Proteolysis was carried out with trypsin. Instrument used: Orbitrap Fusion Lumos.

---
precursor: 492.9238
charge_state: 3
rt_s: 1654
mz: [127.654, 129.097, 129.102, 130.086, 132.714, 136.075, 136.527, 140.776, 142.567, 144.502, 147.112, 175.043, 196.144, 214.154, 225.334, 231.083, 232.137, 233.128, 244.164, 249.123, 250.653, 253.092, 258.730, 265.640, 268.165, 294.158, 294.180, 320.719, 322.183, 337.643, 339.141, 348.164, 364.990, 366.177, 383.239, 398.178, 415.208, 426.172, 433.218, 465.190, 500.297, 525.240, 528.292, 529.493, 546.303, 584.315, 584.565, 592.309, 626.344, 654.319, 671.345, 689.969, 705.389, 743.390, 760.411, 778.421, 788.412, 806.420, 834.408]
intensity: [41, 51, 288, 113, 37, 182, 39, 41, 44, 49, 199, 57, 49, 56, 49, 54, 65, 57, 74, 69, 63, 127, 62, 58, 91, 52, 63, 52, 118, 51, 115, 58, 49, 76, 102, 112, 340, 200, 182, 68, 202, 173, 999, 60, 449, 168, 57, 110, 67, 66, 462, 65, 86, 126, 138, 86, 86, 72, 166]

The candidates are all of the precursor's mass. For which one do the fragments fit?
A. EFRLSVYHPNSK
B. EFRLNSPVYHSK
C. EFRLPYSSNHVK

Answer: C
Tally of matched b and y ions: 3 for A, 3 for B and 9 for C.

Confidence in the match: 99%
Ions assigned:
528.292  b4-H2O
671.345  y6
546.303  b4
415.208  b3-H2O
129.102  y1-H2O
426.172  int. SSNH
147.112  y1
433.218  b3
136.075  imm(Y)
584.315  y5
834.408  y7
322.183  b5²⁺
339.141  int. SNH
130.086  y1-NH3
592.309  y10-NH3²⁺
383.239  y3
788.412  b6-H2O
778.421  a6
806.420  b6
249.123  a2
654.319  y6-NH3